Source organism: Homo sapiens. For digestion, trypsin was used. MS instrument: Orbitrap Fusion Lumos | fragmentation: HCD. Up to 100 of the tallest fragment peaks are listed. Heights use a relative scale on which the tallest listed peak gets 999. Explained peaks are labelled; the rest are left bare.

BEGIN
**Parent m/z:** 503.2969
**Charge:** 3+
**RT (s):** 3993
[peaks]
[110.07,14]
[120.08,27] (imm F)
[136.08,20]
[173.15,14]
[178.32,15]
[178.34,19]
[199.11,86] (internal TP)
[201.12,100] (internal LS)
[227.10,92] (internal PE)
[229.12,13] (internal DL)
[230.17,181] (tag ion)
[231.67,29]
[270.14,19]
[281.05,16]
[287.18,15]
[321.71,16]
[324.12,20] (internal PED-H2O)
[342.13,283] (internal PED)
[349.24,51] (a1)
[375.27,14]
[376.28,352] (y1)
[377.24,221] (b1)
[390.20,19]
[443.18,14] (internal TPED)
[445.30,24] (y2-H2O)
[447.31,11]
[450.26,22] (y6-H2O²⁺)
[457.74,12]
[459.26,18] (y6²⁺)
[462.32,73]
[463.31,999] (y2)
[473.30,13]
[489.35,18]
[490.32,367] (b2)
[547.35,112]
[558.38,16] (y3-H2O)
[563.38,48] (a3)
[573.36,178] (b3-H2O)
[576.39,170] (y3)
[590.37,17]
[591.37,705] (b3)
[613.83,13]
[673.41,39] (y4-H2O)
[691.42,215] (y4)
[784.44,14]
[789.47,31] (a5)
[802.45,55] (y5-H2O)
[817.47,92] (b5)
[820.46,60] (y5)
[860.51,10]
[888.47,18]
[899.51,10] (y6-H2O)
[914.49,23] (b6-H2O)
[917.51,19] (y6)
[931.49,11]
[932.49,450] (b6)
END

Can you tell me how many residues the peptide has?
The peptide is 9 residues long.

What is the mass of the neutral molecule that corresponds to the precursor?
1506.869 Da. Working: subtract the proton mass 1.00728 from the m/z, then multiply by 3.

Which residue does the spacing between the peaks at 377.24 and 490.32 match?
The separation is 113.08, consistent with leucine or isoleucine (L/I) at residue mass 113.08.

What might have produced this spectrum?
(tmt)-FITPEDLSK(tmt)
Conf.: 0.99
Other candidates: none in contention

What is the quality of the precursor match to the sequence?
The calculated m/z comes out at 503.2973, for an error of -0.7 ppm.

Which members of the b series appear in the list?
b1, b2, b3, b5 and b6.

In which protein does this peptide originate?
Heat shock 70 kDa protein 4L (HSPA4L, O95757), residues 642 to 650.

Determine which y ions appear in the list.
y1, y2, y3, y4, y5 and y6.